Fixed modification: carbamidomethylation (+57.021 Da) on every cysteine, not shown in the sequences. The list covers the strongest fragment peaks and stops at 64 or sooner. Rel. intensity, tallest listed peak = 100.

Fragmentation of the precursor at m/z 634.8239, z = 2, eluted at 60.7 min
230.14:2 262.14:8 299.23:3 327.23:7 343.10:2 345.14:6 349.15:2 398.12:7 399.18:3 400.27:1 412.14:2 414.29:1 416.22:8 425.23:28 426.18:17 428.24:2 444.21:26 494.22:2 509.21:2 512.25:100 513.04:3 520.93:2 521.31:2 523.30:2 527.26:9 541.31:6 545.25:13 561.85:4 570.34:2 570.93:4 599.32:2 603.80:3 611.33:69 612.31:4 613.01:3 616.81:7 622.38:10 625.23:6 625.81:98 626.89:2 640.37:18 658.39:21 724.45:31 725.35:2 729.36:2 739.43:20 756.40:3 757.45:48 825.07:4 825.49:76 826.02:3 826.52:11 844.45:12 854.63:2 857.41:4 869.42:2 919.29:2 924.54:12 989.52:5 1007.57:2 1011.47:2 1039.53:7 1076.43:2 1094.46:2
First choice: AGTDVTLVSYSR
Probability: 0.99
Modifications: none
Calculated mass: 1267.6408 Da
Mass error: -6.0 ppm
Matched intensity: 84%
Cleavages seen: 11 of 11
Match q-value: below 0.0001
Taxon: Prymnesium parvum
Measured neutral mass: 1267.633 Da
Stretches of unproven order: none
Ions assigned:
y4: 512.25
precursor-H2O^2: 625.81
y7: 825.49
y5: 611.33
b8: 757.45
y6: 724.45
y3: 425.23
b5: 444.21
b7: 658.39
b8-H2O: 739.43
b7-H2O: 640.37
b6: 545.25
b9: 844.45
y8: 924.54
b6-H2O: 527.26
a5: 416.22
y2: 262.14
b4-H2O: 327.23
y9: 1039.53
b4: 345.14
b10-H2O: 989.52
y10-H2O^2: 561.85
y10^2: 570.93
y5+i: 612.31
y4-H2O: 494.22
a8: 729.36
y11^2: 599.32
b11: 1094.46
b3: 230.14
y6+i: 725.35

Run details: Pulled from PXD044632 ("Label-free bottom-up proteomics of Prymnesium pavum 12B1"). This one is from Prymnesium parvum. The protease here was trypsin. Instrument: Orbitrap Fusion, CID. Low-resolution MS/MS; allow 0.5 m/z on fragment masses.